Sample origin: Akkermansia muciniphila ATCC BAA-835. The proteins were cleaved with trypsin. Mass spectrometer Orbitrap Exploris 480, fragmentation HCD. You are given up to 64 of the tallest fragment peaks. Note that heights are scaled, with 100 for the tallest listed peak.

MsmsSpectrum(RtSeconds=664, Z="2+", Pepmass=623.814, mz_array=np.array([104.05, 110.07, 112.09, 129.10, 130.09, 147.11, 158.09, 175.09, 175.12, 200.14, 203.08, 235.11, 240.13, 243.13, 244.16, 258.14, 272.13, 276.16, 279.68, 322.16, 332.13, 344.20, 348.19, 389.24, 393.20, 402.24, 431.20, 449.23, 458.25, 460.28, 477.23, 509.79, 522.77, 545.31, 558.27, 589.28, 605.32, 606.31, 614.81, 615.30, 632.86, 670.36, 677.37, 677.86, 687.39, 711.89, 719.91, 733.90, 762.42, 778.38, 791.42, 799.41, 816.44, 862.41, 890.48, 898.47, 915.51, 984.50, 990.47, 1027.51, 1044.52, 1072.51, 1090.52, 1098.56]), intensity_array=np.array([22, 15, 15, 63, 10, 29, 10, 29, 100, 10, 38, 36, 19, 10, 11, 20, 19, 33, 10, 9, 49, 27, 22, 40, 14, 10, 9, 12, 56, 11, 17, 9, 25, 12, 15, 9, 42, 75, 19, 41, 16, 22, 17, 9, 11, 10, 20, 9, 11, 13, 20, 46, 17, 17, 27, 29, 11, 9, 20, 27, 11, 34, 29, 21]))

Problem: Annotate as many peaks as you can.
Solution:
- y1, 175.12
- y5, 687.39
- y5(2+), 344.20
- y6, 816.44
- y7, 915.51
- y7(2+), 458.25
- y8(2+), 522.77
- b2, 203.08
- b3, 332.13
- b4, 431.20
- b9, 1072.51
- y1-NH3, 158.09
- y5-NH3, 670.36
- y6-NH3, 799.41
- y7-NH3, 898.47
- y8-NH3, 1027.51
- y9-NH3, 1098.56
- a2, 175.09
- a9, 1044.52
- precursor-H2O(2+), 614.81
- precursor-NH3(2+), 615.30
- immonium M, 104.05
- immonium R-NH3, 112.09

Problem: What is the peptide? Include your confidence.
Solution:
1. MAEVEEQVRR (prob. 99%)

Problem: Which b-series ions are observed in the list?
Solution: b2, b3, b4 and b9.

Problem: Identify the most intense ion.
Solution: The m/z 175.12 peak is y1, meaning the last residue (R), charge 1+.

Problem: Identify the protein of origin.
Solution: GTPase Der (der, B2UMV5), residues 323 to 332.

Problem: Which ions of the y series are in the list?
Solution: y1, y5, y6, y7 and y8.